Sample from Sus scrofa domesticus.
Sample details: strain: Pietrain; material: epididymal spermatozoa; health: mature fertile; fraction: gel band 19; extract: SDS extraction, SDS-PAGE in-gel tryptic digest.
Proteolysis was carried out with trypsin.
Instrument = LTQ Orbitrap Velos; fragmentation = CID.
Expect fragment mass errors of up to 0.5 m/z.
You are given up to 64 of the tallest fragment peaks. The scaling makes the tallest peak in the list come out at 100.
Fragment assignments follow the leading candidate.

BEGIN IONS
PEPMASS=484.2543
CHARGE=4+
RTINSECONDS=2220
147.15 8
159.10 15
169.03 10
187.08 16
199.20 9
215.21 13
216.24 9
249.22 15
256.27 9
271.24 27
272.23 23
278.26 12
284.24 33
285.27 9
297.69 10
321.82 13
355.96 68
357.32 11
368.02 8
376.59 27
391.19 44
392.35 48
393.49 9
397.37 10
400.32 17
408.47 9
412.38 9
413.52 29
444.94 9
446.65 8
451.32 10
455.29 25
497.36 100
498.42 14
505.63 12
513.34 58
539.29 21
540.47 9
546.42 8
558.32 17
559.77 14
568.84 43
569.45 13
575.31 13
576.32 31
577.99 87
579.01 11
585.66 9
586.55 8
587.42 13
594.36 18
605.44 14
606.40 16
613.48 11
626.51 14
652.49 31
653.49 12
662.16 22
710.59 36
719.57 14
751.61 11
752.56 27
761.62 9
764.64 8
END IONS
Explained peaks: 147.15: y1+, 400.32: y3+, 613.48: y5+, 710.59: y6+, 355.96: y6++, 513.34: y9++, 577.99: y10++, 719.57: y12++, 271.24: b2+, 497.36: b4+, 249.22: b4++, 594.36: b5+, 297.69: b5++, 455.29: b7++, 576.32: b5-H2O+, 652.49: b11-H2O++, 159.10: immonium W, 498.42: b4+ M+1
Best hit: RNPEPWETVDPNVPRK
Match probability: 99%
Mods: none | Calculated mass: 1932.9806 Da | Bond coverage: 9 of 15 | Order taken from the database: R1-N2, P3-E4, T8-D10, N12-V13, P14-R15